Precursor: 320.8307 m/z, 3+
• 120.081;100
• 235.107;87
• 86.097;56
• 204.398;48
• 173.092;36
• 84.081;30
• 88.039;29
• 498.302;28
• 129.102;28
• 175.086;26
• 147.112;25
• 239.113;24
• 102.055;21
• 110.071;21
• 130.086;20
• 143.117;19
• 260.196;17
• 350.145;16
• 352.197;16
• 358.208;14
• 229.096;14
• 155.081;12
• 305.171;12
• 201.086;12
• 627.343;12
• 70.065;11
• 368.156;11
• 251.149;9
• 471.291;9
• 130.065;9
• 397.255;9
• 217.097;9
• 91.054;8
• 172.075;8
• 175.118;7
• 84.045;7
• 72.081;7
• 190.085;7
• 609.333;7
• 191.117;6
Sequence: DFAETHIK
Confidence in the match: near certain
Monoisotopic mass: 959.4712 Da; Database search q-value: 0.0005; Protein: Leucine-rich PPR motif-containing protein, mitochondrial (Lrpprc, Q6PB66); Taxon: Mus musculus; Measured neutral mass: 959.470 Da
Fragment matches:
m/z 120.081: Imm-F
m/z 235.107: a2
m/z 86.097: Imm-L/I
m/z 173.092: internal AE-CO
m/z 84.081: Imm-K-NH3
m/z 88.039: a1
m/z 498.302: y4
m/z 129.102: y1-H2O
m/z 147.112: y1
m/z 239.113: internal TH
m/z 102.055: Imm-E
m/z 110.071: Imm-H
m/z 130.086: y1-NH3
m/z 260.196: y2
m/z 350.145: internal ETH-H2O
m/z 352.197: internal THI
m/z 305.171: y5-H2O++
m/z 201.086: internal AE
m/z 627.343: y5
m/z 368.156: internal ETH
m/z 251.149: internal HI
m/z 397.255: y3
m/z 84.045: Imm-E-H2O
m/z 609.333: y5-H2O

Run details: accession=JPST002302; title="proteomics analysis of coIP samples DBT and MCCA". This sample is of Mus musculus origin. Sample conditions: genotype: wild type; treatment: IgG control pull-down. Peptides were produced with trypsin as the protease. Spectra were recorded on Q Exactive using HCD fragmentation.